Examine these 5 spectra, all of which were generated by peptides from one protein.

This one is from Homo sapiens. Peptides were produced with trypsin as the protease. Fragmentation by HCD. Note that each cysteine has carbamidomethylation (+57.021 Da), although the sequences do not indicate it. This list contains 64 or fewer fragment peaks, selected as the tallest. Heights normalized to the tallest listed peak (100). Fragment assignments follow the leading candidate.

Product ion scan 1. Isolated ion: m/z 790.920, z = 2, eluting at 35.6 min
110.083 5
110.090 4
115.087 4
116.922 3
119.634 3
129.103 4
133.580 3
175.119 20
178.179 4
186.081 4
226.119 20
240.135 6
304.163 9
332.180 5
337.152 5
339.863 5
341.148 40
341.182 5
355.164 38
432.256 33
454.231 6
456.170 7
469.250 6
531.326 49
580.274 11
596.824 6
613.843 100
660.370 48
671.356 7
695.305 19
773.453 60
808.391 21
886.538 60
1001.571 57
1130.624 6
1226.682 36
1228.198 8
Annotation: 613.84 (y10++), 773.45 (y6), 886.54 (y7), 1001.57 (y8), 531.33 (y4), 660.37 (y5), 341.15 (DPQ internal), 355.16 (b3), 1226.68 (y10), 432.26 (y3), 808.39 (b7), 175.12 (y1), 226.12 (PQ internal), 695.31 (b6), 580.27 (b5), 304.16 (y2), 671.36 (y11++), 454.23 (PQDI internal), 240.14 (b2), 337.15 (b3-H2O), 341.18 (KDP internal)
Assignment: [Gln->pyro-Glu]-QKDPQDILEVKER - 99%

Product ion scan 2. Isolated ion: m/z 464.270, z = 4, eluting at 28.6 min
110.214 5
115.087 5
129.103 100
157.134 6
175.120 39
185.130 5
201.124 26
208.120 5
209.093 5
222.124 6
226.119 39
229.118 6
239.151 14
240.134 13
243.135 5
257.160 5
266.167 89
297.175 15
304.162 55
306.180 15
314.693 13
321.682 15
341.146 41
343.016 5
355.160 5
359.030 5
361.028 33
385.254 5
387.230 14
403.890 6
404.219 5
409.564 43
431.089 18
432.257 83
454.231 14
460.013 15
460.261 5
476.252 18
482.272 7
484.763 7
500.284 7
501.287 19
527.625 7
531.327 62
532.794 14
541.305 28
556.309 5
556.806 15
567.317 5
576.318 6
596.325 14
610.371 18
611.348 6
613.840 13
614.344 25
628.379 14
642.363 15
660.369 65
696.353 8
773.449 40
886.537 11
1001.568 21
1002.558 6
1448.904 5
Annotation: 129.10 (b2++), 266.17 (y4++), 432.26 (y3), 660.37 (y5), 531.33 (y4), 304.16 (y2), 409.56 (y10+++), 341.15 (DPQ internal), 773.45 (y6), 226.12 (PQ internal), 175.12 (y1), 541.31 (b9++), 201.12 (DI-CO internal), 1001.57 (y8), 501.29 (y8++), 476.25 (b8-NH3++), 610.37 (b5-H2O), 556.81 (y9-NH3++), 321.68 (y5-H2O++), 306.18 (b5-NH3++), 460.01 (precursor-NH3++++), 642.36 (y5-H2O), 532.79 (b9-NH3++), 628.38 (b5), 454.23 (PQDI internal), 387.23 (y6++), 314.69 (b5++), 613.84 (y10++), 886.54 (y7), 696.35 (PQDILE internal), 484.76 (b8++), 500.28 (KQKD internal), 611.35 (b5-NH3), 229.12 (DI internal), 556.31 (y9-H2O++), 208.12 (y3-NH3++), 460.26 (precursor-NH3++++ isotope), 567.32 (PQDIL internal), 257.16 (y4-H2O++), 243.14 (LE internal), 385.25 (b3)
Assignment: KKQKDPQDILEVKER - 99%

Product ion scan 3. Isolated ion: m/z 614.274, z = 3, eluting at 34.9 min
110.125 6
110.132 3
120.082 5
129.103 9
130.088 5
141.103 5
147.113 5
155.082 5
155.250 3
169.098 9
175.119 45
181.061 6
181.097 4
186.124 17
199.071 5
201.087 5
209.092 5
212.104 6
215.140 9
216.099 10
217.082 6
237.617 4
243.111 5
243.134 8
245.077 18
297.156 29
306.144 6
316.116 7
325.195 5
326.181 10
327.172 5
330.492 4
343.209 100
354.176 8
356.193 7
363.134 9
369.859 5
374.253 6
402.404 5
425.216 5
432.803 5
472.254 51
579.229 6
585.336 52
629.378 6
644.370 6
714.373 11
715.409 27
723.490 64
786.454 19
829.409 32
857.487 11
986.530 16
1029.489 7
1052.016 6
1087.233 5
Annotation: 343.21 (y3), 585.34 (y5), 472.25 (y4), 175.12 (y1), 829.41 (y7), 245.08 (ED internal), 714.37 (y6), 326.18 (y3-NH3), 216.10 (b2), 169.10 (PA internal), 363.13 (b3), 215.14 (EL-CO internal), 243.13 (EL internal), 316.12 (AED internal), 1029.49 (y9), 579.23 (b5-H2O), 217.08 (ED-CO internal), 201.09 (AE internal), 120.08 (imm F), 141.10 (PA-CO internal), 199.07 (b2-NH3)
Assignment: NTM[Oxidation]FSSQAEDELEPAR - 99%

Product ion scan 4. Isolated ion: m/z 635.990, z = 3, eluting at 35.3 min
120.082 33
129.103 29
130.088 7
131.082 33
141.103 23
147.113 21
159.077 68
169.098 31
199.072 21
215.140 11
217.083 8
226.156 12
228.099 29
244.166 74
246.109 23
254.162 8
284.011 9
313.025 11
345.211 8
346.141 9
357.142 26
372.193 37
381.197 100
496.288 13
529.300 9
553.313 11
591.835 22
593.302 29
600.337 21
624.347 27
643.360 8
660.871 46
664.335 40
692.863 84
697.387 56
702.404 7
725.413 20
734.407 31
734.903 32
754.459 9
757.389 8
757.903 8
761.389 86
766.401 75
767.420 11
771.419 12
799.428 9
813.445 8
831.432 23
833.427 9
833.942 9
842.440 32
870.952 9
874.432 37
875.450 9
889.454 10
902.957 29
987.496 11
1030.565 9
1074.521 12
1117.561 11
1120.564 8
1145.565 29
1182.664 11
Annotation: 381.20 (y7++), 761.39 (y7), 692.86 (y13++), 766.40 (y14++), 244.17 (y2), 159.08 (b2), 697.39 (y7-CH4SO), 660.87 (y13-CH4SO++), 664.34 (y6), 372.19 (y7-H2O++), 874.43 (y16++), 131.08 (a2), 120.08 (imm F), 842.44 (y16-CH4SO++), 734.90 (y14-CH4SO++ isotope), 169.10 (AP internal), 734.41 (y14-CH4SO++), 902.96 (y17++), 593.30 (y5), 228.10 (b3-H2O), 1145.57 (b11), 129.10 (y1-H2O), 624.35 (PRLEGA internal), 357.14 (b4-H2O), 141.10 (AP-CO internal), 246.11 (b3), 199.07 (SE-H2O internal), 600.34 (y6-CH4SO), 147.11 (y1), 496.29 (PRLE internal), 1074.52 (b10), 226.16 (y2-H2O), 553.31 (PRLEG internal), 1117.56 (a11), 889.45 (y9), 870.95 (y17-CH4SO++), 346.14 (M[Oxidation]TP internal), 529.30 (y5-CH4SO), 757.39 (y14-H2O++), 345.21 (y3), 254.16 (PR internal), 217.08 (SE internal), 130.09 (y1-NH3)
Assignment: TGSEFPRLEGAPATM[Oxidation]TPK - 90%

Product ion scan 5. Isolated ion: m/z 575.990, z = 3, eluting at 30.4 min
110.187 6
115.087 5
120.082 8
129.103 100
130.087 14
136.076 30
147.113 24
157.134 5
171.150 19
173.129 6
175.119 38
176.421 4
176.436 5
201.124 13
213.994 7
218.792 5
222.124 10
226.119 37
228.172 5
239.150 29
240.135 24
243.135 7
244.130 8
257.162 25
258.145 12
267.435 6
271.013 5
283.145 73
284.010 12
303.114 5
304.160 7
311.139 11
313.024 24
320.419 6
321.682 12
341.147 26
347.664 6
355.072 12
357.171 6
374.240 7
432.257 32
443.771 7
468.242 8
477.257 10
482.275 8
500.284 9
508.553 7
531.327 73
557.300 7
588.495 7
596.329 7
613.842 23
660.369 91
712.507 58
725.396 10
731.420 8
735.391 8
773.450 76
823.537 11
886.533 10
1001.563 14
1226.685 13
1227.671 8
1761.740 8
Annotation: 660.37 (y5), 773.45 (y6), 531.33 (y4), 175.12 (y1), 226.12 (PQ internal), 432.26 (y3), 239.15 (b2-H2O), 341.15 (DPQ internal), 257.16 (b2), 240.14 (b2-NH3), 613.84 (y10++), 1001.56 (y8), 1226.69 (y10), 258.15 (KE internal), 321.68 (y5-H2O++), 725.40 (b6), 477.26 (b8++), 886.53 (y7), 500.28 (b4), 244.13 (KD internal), 482.28 (b4-H2O), 443.77 (y7++), 304.16 (y2), 243.14 (LE internal), 228.17 (VK internal)
Assignment: KQKDPQDILEVKER - 99%

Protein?
Protein MCM10 homolog (MCM10, Q7L590).

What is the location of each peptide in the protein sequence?
TGSEFPRLEGAPATMTPK (610-627), KKQKDPQDILEVKER (683-697), KQKDPQDILEVKER (684-697), QKDPQDILEVKER (685-697), NTMFSSQAEDELEPAR (701-716).

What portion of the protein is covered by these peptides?
Coverage = 49/875 residues = 6%.